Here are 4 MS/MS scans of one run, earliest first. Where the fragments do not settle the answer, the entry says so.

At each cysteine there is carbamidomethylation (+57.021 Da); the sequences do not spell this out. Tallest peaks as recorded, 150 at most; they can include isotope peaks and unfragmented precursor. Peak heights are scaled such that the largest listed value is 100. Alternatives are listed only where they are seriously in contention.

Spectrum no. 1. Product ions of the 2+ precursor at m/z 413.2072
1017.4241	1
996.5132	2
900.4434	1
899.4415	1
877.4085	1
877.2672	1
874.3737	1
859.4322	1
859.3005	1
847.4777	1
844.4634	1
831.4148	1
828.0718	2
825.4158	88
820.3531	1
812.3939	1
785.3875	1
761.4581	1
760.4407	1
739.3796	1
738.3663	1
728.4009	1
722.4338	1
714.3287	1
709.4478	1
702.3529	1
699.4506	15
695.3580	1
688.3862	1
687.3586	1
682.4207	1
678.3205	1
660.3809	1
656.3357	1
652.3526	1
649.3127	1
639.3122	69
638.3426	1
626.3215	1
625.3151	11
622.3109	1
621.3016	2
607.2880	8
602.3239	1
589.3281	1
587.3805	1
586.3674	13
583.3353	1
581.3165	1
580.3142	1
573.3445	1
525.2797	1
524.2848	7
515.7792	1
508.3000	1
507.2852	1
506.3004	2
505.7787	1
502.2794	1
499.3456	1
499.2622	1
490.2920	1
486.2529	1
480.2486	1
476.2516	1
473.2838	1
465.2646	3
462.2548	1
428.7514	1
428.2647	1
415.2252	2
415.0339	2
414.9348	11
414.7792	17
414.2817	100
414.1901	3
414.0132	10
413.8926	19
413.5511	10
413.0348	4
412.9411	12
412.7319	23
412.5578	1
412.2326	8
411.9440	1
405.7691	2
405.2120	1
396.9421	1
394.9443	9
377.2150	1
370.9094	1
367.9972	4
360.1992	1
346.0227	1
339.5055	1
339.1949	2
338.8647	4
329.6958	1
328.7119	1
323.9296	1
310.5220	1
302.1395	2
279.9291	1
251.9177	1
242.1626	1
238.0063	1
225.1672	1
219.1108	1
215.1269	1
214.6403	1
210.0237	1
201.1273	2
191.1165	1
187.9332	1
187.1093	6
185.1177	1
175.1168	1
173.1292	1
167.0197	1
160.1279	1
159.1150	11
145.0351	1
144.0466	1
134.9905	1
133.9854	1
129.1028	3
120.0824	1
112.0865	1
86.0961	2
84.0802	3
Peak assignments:
ion	m/z
y1	175.1168
y3	377.2150
y4	524.2848
y5	639.3122
y6	738.3663
b2	187.1093
b3	302.1395
y5-H2O	621.3016
a2	159.1150
p	825.4158
Imm-R-NH3	112.0865
Imm-F	120.0824
Sequence: SVDFTTR, likely, 80%
Neutral mass: 824.400 Da

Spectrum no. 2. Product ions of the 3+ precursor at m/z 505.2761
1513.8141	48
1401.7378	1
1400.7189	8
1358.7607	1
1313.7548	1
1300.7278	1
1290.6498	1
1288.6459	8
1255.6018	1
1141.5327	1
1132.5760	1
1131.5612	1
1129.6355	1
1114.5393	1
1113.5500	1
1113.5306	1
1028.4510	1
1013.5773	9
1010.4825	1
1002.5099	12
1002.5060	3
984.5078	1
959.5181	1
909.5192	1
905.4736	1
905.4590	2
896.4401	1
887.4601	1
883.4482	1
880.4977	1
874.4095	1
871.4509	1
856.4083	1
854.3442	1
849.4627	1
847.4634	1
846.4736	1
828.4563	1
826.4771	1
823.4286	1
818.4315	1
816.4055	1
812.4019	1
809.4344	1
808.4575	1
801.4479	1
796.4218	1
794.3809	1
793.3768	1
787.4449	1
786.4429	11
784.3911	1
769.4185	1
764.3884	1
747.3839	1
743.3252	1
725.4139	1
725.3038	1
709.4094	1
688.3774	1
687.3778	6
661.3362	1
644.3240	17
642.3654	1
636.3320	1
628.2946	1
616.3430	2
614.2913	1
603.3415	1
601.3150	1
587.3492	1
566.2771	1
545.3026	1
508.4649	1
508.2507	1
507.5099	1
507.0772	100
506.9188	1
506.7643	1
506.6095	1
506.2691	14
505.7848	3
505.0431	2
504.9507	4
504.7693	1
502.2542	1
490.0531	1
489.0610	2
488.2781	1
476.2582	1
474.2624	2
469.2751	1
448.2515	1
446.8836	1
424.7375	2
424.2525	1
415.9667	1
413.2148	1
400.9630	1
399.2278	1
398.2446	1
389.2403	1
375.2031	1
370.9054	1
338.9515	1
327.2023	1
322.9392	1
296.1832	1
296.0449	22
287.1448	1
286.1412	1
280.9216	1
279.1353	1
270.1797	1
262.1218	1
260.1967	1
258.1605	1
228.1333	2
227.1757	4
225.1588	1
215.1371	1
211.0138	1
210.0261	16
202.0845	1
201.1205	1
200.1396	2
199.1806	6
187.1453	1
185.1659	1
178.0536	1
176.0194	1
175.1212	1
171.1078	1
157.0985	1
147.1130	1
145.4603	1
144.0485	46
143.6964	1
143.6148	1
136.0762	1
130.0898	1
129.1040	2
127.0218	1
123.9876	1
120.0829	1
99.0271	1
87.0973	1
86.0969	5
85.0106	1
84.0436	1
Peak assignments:
ion	m/z
y1	147.1130
y2	260.1967
y3	389.2403
y6	747.3839
y7	818.4315
y8	905.4590
y9	1002.5099
y10	1131.5612
y10++	566.2771
y12++	644.3240
y13	1400.7189
b2	227.1757
y8-H2O	887.4601
y9-H2O	984.5078
y10-H2O	1113.5500
a2	199.1806
p	1513.8141
Imm-E-H2O	84.0436
Imm-L/I	86.0969
Sequence: ILGVEPSADDKEIK, probable, 90%
Calculated mass: 1512.8035 Da | Neutral mass: 1512.806 Da | Stretches of unproven order: G3-V4, D9-K11

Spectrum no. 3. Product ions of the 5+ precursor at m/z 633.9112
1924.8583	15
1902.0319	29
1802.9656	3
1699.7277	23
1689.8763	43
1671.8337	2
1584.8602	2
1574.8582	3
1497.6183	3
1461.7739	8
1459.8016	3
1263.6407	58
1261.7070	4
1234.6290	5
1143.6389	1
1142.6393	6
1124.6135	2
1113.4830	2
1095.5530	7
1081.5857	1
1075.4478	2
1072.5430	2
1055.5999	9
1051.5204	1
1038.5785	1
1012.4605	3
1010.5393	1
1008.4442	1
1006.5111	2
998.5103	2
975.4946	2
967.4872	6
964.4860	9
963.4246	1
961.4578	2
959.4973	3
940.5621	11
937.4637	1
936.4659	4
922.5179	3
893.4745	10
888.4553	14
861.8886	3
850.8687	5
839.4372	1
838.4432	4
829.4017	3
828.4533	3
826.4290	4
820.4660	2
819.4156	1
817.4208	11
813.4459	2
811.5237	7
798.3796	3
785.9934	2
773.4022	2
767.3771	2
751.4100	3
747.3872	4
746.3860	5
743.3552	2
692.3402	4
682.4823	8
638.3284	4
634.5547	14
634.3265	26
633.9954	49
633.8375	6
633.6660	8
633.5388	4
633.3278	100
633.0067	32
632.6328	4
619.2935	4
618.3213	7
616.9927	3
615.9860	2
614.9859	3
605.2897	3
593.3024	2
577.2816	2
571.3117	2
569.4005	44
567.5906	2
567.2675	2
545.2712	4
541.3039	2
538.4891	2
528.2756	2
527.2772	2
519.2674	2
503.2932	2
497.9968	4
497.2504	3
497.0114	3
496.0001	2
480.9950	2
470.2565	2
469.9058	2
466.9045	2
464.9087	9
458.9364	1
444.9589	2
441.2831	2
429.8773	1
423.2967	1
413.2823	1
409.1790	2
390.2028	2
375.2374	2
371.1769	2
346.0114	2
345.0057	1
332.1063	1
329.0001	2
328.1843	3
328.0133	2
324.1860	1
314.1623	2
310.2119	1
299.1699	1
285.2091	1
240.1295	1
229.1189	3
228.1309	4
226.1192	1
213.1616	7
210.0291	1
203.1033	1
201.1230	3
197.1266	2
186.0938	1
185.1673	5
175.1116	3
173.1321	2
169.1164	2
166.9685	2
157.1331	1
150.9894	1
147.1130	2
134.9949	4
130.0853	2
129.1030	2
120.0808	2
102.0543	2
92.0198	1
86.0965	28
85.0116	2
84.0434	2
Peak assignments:
ion	m/z
y1	147.1130
y5	569.4005
y5++	285.2091
y6	682.4823
y7	811.5237
y8	940.5621
y9	1055.5999
y10	1142.6393
b2	203.1033
b15	1699.7277
b17	1924.8583
b18++	1012.4605
b20++	1113.4830
y1-H2O	129.1030
y1-NH3	130.0853
y9-NH3	1038.5785
y10-H2O	1124.6135
int LPV	310.2119
int SDE	332.1063
int LPVL	423.2967
Imm-E-H2O	84.0434
Imm-L/I	86.0965
Imm-E	102.0543
y10 isotope	1143.6389
Sequence: TTLNQAHCEACRADAPQVSDEELPVLLK, possible, 45%; else TTLNQAHCEACRADAPQVSDEELPVLIK, possible, 45%
Neutral mass: 3164.520 Da

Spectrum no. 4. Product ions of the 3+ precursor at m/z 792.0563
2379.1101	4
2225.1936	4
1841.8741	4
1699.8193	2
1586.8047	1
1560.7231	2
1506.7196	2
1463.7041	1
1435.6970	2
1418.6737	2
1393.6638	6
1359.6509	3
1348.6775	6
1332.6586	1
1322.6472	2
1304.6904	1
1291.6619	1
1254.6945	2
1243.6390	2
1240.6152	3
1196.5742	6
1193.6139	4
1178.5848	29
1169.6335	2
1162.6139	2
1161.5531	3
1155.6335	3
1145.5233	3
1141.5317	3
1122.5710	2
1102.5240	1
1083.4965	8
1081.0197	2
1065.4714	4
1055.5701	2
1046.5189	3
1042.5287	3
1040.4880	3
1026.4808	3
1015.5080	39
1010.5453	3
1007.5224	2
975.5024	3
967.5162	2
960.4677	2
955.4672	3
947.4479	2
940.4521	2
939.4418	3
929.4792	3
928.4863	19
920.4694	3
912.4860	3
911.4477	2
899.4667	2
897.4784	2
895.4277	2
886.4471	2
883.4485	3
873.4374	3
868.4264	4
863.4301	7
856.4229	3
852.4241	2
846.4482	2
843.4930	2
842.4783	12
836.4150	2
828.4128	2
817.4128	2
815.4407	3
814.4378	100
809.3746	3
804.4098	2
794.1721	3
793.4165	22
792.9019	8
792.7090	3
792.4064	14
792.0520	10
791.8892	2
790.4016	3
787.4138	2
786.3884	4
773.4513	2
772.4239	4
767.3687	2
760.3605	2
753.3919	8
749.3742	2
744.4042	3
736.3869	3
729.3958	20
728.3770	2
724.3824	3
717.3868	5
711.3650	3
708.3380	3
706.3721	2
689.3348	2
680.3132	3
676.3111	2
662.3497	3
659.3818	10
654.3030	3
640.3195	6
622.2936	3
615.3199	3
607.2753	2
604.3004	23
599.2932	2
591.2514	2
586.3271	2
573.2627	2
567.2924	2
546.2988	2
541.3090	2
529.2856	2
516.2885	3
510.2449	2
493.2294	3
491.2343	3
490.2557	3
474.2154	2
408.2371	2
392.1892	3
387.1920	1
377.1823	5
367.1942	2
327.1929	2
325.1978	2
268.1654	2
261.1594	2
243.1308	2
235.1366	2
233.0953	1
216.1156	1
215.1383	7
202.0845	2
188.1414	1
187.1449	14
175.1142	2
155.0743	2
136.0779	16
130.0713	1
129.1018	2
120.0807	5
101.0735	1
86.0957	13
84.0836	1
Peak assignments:
ion	m/z
y3	377.1823
y4	490.2557
y5	604.3004
y6	717.3868
y7	814.4378
y8	928.4863
y9	1015.5080
y10	1178.5848
y11	1291.6619
y12	1348.6775
y13	1435.6970
b2	215.1383
b4	493.2294
b6	753.3919
b8	939.4418
b9	1026.4808
b10	1083.4965
b11	1196.5742
b12	1359.6509
b14	1560.7231
y8-NH3	911.4477
y10-NH3	1161.5531
y13-NH3	1418.6737
b5-H2O	622.2936
b10-H2O	1065.4714
a2	187.1449
p-NH3+++	786.3884
p+++	792.0520
int FI	261.1594
Imm-L/I	86.0957
Imm-F	120.0807
Imm-Y	136.0779
y7 isotope	815.4407
b8 isotope	940.4521
Sequence: TLYDFIDASGLYSNPINLSDR, confident, 99%
Calculated mass: 2373.1489 Da | Neutral mass: 2373.147 Da | Stretches of unproven order: T1-L2, Y3-D4, F5-I6, D7-A8, S19-R21

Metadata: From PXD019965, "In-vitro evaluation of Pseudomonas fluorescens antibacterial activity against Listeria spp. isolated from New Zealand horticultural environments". Organism: Pseudomonas fluorescens. Conditions of this sample: material: cells; medium: BHI broth; time: 24 h growth; extract: whole-cell lysate, tryptic digest. The protease used was trypsin. Instrument for these spectra: TripleTOF 6600.